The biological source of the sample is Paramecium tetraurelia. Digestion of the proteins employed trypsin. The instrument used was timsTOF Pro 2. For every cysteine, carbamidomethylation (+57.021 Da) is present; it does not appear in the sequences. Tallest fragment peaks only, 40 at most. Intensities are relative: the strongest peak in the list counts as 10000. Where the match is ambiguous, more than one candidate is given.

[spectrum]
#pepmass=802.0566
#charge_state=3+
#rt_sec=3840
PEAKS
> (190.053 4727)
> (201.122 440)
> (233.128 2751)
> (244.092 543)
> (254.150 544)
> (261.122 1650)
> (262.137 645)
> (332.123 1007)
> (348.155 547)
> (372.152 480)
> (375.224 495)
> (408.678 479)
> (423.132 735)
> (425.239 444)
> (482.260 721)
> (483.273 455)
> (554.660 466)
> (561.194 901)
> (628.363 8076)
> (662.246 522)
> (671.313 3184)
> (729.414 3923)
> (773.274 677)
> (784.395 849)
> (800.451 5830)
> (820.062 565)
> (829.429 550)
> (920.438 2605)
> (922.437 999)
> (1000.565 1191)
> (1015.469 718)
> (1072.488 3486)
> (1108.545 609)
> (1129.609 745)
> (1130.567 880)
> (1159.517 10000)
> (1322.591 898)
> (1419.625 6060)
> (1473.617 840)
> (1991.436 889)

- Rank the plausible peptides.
  [Acetyl]-M[Oxidation]DQQTEQDKLESIATPGVLDK (confident)

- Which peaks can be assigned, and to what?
  190.05: b1+, 201.12: int. SI, 244.09: int. DQ, 254.15: int. PGV, 262.14: y2+, 372.15: int. DQQ, 375.22: y3+, 482.26: int. PGVLD, 561.19: b4+, 628.36: y6+, 662.25: b5+, 729.41: y7+, 773.27: b6-H2O+, 800.45: y8+, 1000.57: y10+, 1015.47: b18++, 1129.61: y11+, 1473.62: b12-H2O+